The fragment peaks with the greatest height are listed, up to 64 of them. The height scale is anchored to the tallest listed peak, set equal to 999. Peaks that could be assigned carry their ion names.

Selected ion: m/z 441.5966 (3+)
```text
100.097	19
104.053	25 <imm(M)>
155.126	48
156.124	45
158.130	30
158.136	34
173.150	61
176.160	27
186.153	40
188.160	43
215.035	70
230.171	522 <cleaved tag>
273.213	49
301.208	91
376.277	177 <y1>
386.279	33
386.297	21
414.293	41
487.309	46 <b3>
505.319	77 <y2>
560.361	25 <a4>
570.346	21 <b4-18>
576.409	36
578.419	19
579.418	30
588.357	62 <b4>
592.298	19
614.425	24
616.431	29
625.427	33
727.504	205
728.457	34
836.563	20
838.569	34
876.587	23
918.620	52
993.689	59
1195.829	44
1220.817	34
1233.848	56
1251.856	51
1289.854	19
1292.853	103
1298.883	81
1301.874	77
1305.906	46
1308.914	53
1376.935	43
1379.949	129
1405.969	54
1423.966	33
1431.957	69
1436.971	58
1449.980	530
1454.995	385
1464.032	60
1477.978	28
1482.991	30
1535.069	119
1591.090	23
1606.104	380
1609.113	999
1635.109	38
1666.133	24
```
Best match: [+229.1629]-SIGTMVEK[+229.1629] (prob. 0.90)
Chemical formula: C52[13C]8H105N11[15N]2O17S | Calculated monoisotopic mass: 1321.7681 Da | Precursor error: -0.1 ppm | Explained intensity: 16% | Bond coverage: 4 of 7 | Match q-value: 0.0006 | Source protein: Mitochondrial intermediate peptidase (MIPEP, Q99797) | Residues: 144-151 | Observed mass: 1321.768 Da | Order taken from the database: S1-G3, M5-V6

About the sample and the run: The sample under study is from Homo sapiens. Sample details: strain: iPSC line with NKX2-1 GFP and SFTPC tdTomato reporters; material: iPSC-derived alveolar epithelial type 2 cells; genotype: doxycycline-inducible KRAS G12D in AAVS1; extract: whole proteome; tmt mix: doxycycline vs vehicle. The sample was digested using trypsin. Note that the instrument was Q Exactive HF-X. Fragments with a clear isotope pattern were recalculated as singly charged ions.